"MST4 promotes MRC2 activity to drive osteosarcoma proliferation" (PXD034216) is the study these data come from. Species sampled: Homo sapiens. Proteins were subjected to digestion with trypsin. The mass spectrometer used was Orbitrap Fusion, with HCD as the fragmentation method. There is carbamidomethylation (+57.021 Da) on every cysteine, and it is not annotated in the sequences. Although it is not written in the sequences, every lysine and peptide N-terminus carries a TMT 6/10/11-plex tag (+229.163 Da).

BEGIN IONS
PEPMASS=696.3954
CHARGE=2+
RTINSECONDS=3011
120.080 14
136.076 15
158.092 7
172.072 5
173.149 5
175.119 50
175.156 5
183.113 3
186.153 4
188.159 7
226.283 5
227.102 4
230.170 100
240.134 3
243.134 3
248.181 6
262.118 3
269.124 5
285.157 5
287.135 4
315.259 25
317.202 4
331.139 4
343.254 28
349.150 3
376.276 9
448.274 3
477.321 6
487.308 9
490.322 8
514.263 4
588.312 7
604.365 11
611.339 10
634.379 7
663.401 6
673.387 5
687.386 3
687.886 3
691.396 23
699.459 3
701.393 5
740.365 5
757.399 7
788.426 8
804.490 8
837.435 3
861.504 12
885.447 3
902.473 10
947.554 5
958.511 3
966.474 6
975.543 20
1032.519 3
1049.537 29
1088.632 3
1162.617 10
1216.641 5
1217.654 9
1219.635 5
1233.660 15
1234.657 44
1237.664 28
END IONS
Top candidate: IFNSIGNLER
Assignment confidence: 0.99
Modifications: only the fixed ones; Elemental formula: C59[13C]4H103N16[15N]O18; Monoisotopic mass: 1390.7772 Da; Intensity explained: 62%; Cleavages seen: 9 of 9; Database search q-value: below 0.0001; From protein: PR domain zinc finger protein 15 (PRDM15, P57071); Position in protein: 698-707; Species: Homo sapiens; Neutral mass: 1390.776 Da
Interpreted peaks: 230.170 (whole tag), 175.119 (y1), 1049.537 (y9), 343.254 (b1), 315.259 (a1), 691.396 (b4), 975.543 (b7), 120.080 (imm(F)), 861.504 (b6), 604.365 (b3), 902.473 (y8), 788.426 (y7), 490.322 (b2), 158.092 (y1-NH3), 588.312 (y5), 663.401 (a4), 701.393 (y6), 947.554 (a7), 172.072 (int GN), 673.387 (b4-H2O), 285.157 (int IGN), 287.135 (y2-NH3), 331.139 (int FNS-H2O), 514.263 (y4-NH3), 349.150 (int FNS), 1088.632 (b8), 687.886 (precursor-NH3^2), 885.447 (y8-NH3), 1032.519 (y9-NH3), 262.118 (int FN), 243.134 (int LE), 958.511 (b7-NH3), 687.386 (precursor-H2O^2)